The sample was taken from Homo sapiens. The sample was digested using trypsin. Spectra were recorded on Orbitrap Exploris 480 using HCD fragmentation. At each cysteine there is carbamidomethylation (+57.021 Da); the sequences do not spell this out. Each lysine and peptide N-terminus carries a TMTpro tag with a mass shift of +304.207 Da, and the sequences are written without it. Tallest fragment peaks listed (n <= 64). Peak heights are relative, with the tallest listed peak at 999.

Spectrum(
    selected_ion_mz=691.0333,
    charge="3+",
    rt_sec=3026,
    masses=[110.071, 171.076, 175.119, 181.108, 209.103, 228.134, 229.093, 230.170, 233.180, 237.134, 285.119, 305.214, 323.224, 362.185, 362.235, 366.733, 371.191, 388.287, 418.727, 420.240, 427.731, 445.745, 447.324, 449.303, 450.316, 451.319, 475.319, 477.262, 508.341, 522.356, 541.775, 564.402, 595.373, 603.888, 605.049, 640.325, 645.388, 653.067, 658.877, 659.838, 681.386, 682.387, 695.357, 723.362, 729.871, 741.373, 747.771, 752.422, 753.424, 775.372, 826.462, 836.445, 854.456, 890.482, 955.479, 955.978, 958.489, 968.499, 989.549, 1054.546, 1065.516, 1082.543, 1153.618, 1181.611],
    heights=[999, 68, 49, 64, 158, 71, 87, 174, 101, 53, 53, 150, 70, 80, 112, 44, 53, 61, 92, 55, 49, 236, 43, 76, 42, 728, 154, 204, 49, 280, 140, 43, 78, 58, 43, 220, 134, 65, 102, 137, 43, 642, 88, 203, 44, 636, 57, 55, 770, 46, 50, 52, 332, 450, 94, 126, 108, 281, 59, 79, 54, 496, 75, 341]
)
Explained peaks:
451.319: y1
522.356: y2
682.387: y3
753.424: y4
890.482: y5
445.745: y5^2+
989.549: y6
362.235: b1
477.262: b2
640.325: b3
741.373: b4
854.456: b5
968.499: b6
1082.543: b7
1181.611: b8
659.838: b9^2+
695.357: b10^2+
775.372: b11^2+
723.362: b4-18
836.445: b5-18
1065.516: b7-17
826.462: a5
1054.546: a7
1153.618: a8
181.108: HA-28 internal
209.103: HA internal
228.134: LN internal
229.093: NN internal
237.134: VH internal
110.071: imm(H)
305.214: whole tag
ID: GDYTLNNVHACAK (prob. 0.99)
Theoretical neutral mass: 2070.0814 Da
Mass error: -1.6 ppm
Explained intensity: 77%
Cleavages seen: 12 of 12
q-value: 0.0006
Protein: Complement component C8 beta chain (C8B, P07358)
Observed mass: 2070.078 Da
Stretches of unproven order: none